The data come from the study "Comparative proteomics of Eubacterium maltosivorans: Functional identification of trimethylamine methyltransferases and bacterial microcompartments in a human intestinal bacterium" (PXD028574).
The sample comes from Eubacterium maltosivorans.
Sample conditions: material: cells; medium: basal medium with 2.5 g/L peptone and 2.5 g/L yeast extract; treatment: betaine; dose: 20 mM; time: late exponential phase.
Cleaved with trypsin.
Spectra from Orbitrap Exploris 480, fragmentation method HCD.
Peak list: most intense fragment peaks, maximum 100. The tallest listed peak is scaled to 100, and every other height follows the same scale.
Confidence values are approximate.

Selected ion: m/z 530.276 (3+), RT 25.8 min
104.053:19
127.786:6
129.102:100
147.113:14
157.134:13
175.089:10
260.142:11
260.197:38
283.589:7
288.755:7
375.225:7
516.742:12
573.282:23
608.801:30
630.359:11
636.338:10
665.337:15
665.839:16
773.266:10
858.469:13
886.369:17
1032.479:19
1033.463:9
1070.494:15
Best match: MKLAIGSDHGGFDLK
Confidence in the match: 99%
Mods: none
Elemental formula: C70H113N19O21S
Calculated monoisotopic mass: 1587.8079 Da
Explained intensity: 73%
Cleavages seen: 8 of 14
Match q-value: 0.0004
Observed mass: 1587.806 Da
Interpreted peaks: {"M immonium": 104.05, "y1-H2O": 129.10, "y1": 147.11, "b2": 260.14, "y2": 260.20, "y3": 375.23, "y10++": 516.74, "y11++": 573.28, "y12++": 608.80, "y6": 636.34, "y13++": 665.34, "y13++ isotope": 665.84, "y10": 1032.48}